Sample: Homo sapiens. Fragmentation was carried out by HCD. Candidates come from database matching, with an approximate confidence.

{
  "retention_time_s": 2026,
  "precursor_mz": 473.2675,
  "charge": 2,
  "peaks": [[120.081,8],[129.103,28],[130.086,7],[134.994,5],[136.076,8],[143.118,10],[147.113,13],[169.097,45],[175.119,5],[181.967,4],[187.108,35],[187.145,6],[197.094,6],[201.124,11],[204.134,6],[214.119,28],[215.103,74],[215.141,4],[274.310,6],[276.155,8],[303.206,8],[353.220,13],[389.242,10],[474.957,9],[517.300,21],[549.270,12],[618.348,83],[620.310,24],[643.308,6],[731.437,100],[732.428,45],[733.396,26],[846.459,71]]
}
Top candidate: VDITQLEK, 99%
Mods: none; Formula: C41H72N10O15; Calculated mass: 944.5179 Da; Intensity explained: 62%; Bond coverage: 7 of 7; Organism: Homo sapiens; Observed mass: 944.520 Da; Residues whose order the peaks leave open: none
Fragment ions:
129.10  y1-H2O
130.09  y1-NH3
147.11  y1
187.11  a2
187.15  int(IT-CO)
197.09  b2-H2O
215.10  b2
215.14  int(IT)
276.16  y2
389.24  y3
517.30  y4
618.35  y5
731.44  y6
846.46  y7